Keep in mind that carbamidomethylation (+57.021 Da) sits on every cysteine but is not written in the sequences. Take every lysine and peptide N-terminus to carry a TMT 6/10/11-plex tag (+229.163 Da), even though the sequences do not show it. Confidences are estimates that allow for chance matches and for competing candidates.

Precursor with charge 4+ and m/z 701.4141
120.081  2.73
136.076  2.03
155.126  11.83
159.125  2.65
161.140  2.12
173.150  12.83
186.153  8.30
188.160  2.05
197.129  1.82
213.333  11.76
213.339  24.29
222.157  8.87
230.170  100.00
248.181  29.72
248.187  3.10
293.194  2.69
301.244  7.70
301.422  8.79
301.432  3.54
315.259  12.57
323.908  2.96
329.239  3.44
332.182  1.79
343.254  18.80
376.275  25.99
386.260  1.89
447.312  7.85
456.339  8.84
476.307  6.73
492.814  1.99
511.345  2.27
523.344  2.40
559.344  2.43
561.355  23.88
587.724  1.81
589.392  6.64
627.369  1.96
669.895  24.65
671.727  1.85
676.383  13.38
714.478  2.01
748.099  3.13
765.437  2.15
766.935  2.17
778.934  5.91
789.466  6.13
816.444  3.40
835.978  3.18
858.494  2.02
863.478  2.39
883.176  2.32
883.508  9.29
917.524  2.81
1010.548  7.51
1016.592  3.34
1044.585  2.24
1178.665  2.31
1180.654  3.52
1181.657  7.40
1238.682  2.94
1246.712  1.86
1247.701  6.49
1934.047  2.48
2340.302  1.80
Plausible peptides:
#1 ILCGKSENGRLVVQIDNAK isolated at M+1 (confidence 85%)
#2 something unlisted (confidence 15%)
Formula: C113[13C]12H216N31[15N]3O35S | Theoretical neutral mass: 2800.6202 Da | Explained intensity: 46% | Backbone bonds with an ion: 11 of 18 | Precursor neutral mass: 2801.627 Da (M+1 peak) | Stretches of unproven order: C3-S6, N8-V12
Peaks accounted for:
120.081  2.73 unknown
136.076  2.03 unknown
155.126  11.83 unknown
159.125  2.65 unknown
161.140  2.12 unknown
173.150  12.83 unknown
186.153  8.30 unknown
188.160  2.05 unknown
197.129  1.82 unknown
213.333  11.76 unknown
213.339  24.29 unknown
222.157  8.87 unknown
230.170  100.00 whole tag
248.181  29.72 unknown
248.187  3.10 unknown
293.194  2.69 unknown
301.244  7.70 unknown
301.422  8.79 unknown
301.432  3.54 unknown
315.259  12.57 a1
323.908  2.96 unknown
329.239  3.44 unknown
332.182  1.79 unknown
343.254  18.80 b1
376.275  25.99 y1
386.260  1.89 unknown
447.312  7.85 y2
456.339  8.84 b2
476.307  6.73 unknown
492.814  1.99 unknown
511.345  2.27 unknown
523.344  2.40 unknown
559.344  2.43 b6(2+)
561.355  23.88 y3
587.724  1.81 unknown
589.392  6.64 unknown
627.369  1.96 unknown
669.895  24.65 unknown
671.727  1.85 b14(3+)
676.383  13.38 y4
714.478  2.01 unknown
748.099  3.13 unknown
765.437  2.15 unknown
766.935  2.17 unknown
778.934  5.91 b10-NH3(2+)
789.466  6.13 y5
816.444  3.40 unknown
835.978  3.18 unknown
858.494  2.02 unknown
863.478  2.39 unknown
883.176  2.32 unknown
883.508  9.29 unknown
917.524  2.81 y6
1010.548  7.51 unknown
1016.592  3.34 y7
1044.585  2.24 unknown
1178.665  2.31 unknown
1180.654  3.52 unknown
1181.657  7.40 unknown
1238.682  2.94 unknown
1246.712  1.86 b7
1247.701  6.49 unknown
1934.047  2.48 unknown
2340.302  1.80 unknown

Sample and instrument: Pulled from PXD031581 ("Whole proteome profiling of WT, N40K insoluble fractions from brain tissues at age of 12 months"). In terms of species, the sample is from Mus musculus. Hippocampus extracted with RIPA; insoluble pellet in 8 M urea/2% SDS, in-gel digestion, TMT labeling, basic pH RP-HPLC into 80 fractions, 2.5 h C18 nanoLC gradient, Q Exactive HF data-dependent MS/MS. Sample details: run type: fraction series; material: hippocampus; time: 12 months of age; extract: RIPA-insoluble fraction (8 M urea, 2% SDS); tmt mix: wild type and N40K transgenic; fraction: 30. Protein digestion was performed with trypsin. Precursors were fragmented using HCD; instrument: Q Exactive HF.